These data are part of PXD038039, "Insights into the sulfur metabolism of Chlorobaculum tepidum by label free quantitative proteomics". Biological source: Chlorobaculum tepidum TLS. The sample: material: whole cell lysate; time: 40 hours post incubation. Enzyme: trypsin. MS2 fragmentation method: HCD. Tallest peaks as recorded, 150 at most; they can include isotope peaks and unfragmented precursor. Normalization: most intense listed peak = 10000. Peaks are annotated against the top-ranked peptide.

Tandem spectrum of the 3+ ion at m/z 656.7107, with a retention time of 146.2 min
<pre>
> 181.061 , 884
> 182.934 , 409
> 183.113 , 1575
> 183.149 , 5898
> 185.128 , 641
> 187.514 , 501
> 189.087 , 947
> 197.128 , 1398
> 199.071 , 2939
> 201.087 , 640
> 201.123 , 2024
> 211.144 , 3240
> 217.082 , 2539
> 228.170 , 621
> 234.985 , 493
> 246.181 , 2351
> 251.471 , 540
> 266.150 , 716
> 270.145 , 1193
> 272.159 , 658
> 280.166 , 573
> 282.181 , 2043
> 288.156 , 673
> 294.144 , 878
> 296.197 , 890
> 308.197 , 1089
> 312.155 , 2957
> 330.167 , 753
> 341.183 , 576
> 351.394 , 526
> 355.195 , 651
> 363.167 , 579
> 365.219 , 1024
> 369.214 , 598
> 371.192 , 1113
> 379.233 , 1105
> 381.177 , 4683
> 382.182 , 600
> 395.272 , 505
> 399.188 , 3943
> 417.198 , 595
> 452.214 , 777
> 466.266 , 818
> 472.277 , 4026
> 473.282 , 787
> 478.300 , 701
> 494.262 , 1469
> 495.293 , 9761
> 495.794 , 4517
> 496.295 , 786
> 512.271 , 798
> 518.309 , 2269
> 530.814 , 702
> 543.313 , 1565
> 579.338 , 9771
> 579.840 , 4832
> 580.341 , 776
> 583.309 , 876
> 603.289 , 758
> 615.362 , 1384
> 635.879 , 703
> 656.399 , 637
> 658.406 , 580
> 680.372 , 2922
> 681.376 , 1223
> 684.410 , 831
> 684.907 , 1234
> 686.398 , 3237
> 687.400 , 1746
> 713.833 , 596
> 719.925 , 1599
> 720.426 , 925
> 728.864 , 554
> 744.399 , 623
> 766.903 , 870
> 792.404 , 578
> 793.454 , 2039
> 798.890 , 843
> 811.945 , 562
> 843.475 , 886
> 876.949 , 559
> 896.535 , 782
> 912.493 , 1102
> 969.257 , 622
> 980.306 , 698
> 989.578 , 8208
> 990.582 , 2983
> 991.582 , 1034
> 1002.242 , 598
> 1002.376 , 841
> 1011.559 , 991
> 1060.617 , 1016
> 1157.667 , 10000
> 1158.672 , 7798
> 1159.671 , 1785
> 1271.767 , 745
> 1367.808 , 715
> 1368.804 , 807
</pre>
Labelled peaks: 246.181 is y2 +VK, 472.277 is y4 +PE, 543.313 is y5 +A, 272.159 is y5^2+, 680.372 is y6 +H, 793.454 is y7 +L, 989.578 is y9 +PV, 495.293 is y9^2+, 1060.617 is y10 +A, 530.814 is y10^2+, 1157.667 is y11 +P, 579.338 is y11^2+, 635.879 is y12^2+ +L, 1367.808 is y13 +P, 684.410 is y13^2+, 719.925 is y14^2+ +A, 217.082 is b2 +ES, 330.167 is b3 +L, 417.198 is b4 +S, 228.170 is y2-H2O, 199.071 is b2-H2O, 312.155 is b3-H2O, 399.188 is b4-H2O, 512.271 is b5-H2O, 583.309 is b6-H2O, 189.087 is a2, 183.113 is internal SL-H2O, 183.149 is internal PL-CO, 185.128 is internal IA, 197.128 is internal PV, 201.123 is internal SL, 211.144 is internal PL, 266.150 is internal PAP, 270.145 is internal SLS-H2O, 282.181 is internal IAP, 288.156 is internal SLS, 308.197 is internal PLP, 365.219 is internal PAPV, 369.214 is internal SIAP, 379.233 is internal APLP, 478.300 is internal PAPVL, 518.309 is internal PVLHA, 615.362 is internal PAPVLH, 473.282 is y4 iso1, 495.794 is y9^2+ iso1, 496.295 is y9^2+ iso2, 579.840 is y11^2+ iso1, 580.341 is y11^2+ iso2, 681.376 is y6 iso1, 684.907 is y13^2+ iso1, 720.426 is y14^2+ iso1, 990.582 is y9 iso1, 991.582 is y9 iso2, 1158.672 is y11 iso1, 1159.671 is y11 iso2, 1368.804 is y13 iso1
Sequences that fit:
- ESLSIAPLPAPVLHAPEVK [99%]
PTMs: none; Formula: C91H150N22O26; Precursor error: +0.6 ppm; Matched intensity: 78%; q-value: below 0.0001; Protein: Translation initiation factor IF-2 (infB, Q8KFT1)